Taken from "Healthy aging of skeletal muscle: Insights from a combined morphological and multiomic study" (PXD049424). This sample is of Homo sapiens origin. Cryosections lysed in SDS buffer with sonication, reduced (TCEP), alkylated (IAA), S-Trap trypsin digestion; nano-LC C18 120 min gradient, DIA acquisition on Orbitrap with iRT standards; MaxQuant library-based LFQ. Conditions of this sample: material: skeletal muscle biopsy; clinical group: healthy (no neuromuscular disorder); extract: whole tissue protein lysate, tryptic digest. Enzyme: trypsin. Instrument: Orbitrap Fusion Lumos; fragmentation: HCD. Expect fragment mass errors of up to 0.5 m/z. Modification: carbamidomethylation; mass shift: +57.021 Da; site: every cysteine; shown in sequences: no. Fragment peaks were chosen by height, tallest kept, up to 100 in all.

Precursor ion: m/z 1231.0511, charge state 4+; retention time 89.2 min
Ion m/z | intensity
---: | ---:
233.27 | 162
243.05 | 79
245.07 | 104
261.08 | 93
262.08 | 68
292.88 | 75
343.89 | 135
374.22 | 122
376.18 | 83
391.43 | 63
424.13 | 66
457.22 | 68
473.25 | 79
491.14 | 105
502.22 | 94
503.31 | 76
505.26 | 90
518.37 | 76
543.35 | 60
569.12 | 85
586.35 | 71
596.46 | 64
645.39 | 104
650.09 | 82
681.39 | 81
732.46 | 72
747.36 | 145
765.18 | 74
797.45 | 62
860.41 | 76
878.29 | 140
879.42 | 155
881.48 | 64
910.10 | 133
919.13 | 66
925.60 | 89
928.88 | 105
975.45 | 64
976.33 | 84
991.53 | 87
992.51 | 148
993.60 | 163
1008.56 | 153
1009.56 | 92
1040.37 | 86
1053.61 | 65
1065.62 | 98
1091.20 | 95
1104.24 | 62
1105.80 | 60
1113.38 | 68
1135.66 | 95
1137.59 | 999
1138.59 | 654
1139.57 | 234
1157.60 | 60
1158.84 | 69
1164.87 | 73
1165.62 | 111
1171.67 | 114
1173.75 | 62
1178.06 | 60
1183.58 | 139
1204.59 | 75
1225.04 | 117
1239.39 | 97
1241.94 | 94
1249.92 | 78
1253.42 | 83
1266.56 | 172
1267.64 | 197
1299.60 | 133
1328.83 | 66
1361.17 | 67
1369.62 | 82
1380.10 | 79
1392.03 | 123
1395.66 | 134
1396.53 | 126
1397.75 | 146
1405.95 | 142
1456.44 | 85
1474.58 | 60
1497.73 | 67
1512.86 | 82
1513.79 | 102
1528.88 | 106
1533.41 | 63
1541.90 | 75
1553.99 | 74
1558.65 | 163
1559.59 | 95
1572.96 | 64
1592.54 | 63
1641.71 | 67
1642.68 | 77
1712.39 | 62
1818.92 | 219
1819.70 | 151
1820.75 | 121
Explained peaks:
518.37 y(4)
645.39 b(5)
681.39 y(5)
732.46 b(6)
878.29 b(14)++
879.42 b(7)
910.10 y(14)++
925.60 y(7)
991.53 b(8)-NH3
1008.56 b(8)
1009.56 b(8) iso1
1040.37 y(8)
1137.59 y(9) or b(9)
1225.04 y(19)++
1266.56 y(10)
1395.66 y(11)
1396.53 y(11) iso1
1397.75 b(11)
1405.95 y(22)++
1512.86 b(12)
1558.65 y(12)
1559.59 y(12) iso1
1641.71 b(13)
1642.68 b(13) iso1
1818.92 y(14)
ID: RVFIESFEEPYDELEVEPYTEPFEQPYYEEPDEDYEEIK
Confidence: confident, 99%
Calculated mass: 4920.1542 Da | Bond coverage: 18 of 38 | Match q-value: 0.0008 | Order taken from the database: R1-E5, E9-Y11, E15-E17, P18-T20, E21-Q25, P26-Y27, E30-P31, E33-D34, E36-K39